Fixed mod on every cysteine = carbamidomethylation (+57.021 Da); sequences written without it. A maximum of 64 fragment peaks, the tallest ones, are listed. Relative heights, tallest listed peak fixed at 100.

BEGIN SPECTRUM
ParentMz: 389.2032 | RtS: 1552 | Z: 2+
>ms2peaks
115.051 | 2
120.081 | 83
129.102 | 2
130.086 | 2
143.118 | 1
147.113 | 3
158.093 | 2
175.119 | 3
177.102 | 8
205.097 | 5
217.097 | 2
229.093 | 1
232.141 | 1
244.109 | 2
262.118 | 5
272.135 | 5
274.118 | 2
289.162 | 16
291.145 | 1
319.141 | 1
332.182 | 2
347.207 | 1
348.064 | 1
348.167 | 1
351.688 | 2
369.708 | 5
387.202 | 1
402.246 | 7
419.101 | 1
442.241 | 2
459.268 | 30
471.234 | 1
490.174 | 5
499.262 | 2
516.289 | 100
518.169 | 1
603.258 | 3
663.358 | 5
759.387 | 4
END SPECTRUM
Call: GGFGGLGGR (prob. 99%)
Matched intensity: 88% | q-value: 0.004 | Taxon: Apis mellifera | Cleavage: one end was not made by the enzyme | Order taken from the database: none
Fragment matches: 115.051 = b_2; 120.081 = imm F; 158.093 = y_1-17; 175.119 = y_1; 177.102 = GF-28 internal; 205.097 = GF internal; 232.141 = y_2; 244.109 = b_3-18; 262.118 = b_3; 272.135 = y_3-17; 289.162 = y_3; 291.145 = a_4; 319.141 = b_4; 332.182 = y_7^2; 402.246 = y_4; 442.241 = y_5-17; 459.268 = y_5; 471.234 = b_6-18; 499.262 = y_6-17; 516.289 = y_6; 663.358 = y_7

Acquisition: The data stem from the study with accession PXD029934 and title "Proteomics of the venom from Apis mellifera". The sample was sourced from Apis mellifera. The sample: material: crude venom. The digestion used trypsin. These spectra were measured on Q Exactive HF-X.